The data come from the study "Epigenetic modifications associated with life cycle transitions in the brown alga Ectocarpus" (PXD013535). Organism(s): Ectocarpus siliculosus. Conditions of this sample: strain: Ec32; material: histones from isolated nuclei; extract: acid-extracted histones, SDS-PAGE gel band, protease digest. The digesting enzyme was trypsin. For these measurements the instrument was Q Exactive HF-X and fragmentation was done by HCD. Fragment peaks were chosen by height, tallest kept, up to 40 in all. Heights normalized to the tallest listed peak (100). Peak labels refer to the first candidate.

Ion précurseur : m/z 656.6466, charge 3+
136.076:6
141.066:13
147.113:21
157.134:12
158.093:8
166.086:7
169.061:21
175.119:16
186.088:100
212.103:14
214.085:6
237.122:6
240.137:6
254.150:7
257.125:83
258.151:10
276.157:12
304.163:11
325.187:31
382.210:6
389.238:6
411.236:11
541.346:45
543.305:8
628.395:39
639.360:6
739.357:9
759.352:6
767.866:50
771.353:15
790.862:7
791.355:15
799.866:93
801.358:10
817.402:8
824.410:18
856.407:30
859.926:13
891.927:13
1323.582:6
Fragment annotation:
ion	m/z
y1	147.113
y2	276.157
y3	389.238
y13^2+	771.353
y14^2+	799.866
y15^2+	856.407
y16^2+	891.927
b2	186.088
b3	257.125
y13-CH4SO^2+	739.357
y14-CH4SO^2+	767.866
y14-H2O^2+	790.862
y14-NH3^2+	791.355
y15-CH4SO^2+	824.410
y16-CH4SO^2+	859.926
b2-NH3	169.061
a2	158.093
Potential peptides:
1. ANAIGGSNSNNM(+15.99)REFLEK [fairly high]
PTMs: oxidation on M12; Molecular formula: C80H130N26O30S; Monoisotopic mass: 1966.9167 Da; Mass error: +0.7 ppm; Matched intensity: 64%; Cleavages seen: 7 of 17; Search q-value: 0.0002; Protein's organism: Ectocarpus siliculosus; Precursor neutral mass: 1966.918 Da